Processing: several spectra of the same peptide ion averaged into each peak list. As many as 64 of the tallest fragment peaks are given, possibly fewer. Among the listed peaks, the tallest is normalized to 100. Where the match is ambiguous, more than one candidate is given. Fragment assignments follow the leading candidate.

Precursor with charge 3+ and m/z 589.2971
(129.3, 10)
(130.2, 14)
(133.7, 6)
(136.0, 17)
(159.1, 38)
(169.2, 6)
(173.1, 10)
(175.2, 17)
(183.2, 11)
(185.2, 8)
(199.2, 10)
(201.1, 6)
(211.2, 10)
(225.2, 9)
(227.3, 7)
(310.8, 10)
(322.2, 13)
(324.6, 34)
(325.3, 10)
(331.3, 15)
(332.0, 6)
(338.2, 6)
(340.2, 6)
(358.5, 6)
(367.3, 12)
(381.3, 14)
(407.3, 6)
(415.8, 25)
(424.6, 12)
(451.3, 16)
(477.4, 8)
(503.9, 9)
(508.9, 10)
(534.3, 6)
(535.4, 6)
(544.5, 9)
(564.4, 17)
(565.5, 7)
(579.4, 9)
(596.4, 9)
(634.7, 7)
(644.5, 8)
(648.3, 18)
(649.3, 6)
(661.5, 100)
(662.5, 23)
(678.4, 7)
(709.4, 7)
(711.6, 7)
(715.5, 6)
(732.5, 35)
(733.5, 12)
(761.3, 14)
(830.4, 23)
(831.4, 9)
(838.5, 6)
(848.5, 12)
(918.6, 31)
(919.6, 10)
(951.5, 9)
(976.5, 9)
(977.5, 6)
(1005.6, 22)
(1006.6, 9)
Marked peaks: 136.0: imm(Y) | 159.1: imm(W) | 175.2: y1 | 225.2: b2 | 322.2: b3-18 | 324.6: b6^2+ | 331.3: y5^2+ | 338.2: y2 | 340.2: b3 | 381.3: b7^2+ | 415.8: b8-18^2+ | 424.6: b8^2+ | 451.3: y3 | 508.9: b9-18^2+ or y13-18^3+ | 534.3: b5 | 544.5: b10-18^2+ | 564.4: y4 | 565.5: y4 iso1 | 644.5: y5-17 | 648.3: b6 | 649.3: b6 iso1 | 661.5: y5 | 662.5: y5 iso1 | 732.5: y6 | 733.5: y6 iso1 | 761.3: b7 | 830.4: b8-18 | 831.4: b8-18 iso1 | 848.5: b8 | 918.6: y7 | 919.6: y7 iso1 | 1005.6: y8 | 1006.6: y8 iso1
Peptide: HSDHGNLSWAPLLYR
Confidence in the match: very high
Close rivals: none
Formula: C80H116N24O22
Share of listed intensity explained: 70%
Stretches of unproven order: H1-S2, H4-G5

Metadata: The specimen is from Zea mays. Fragmentation technique: HCD. Fragment tolerance: 0.5 m/z.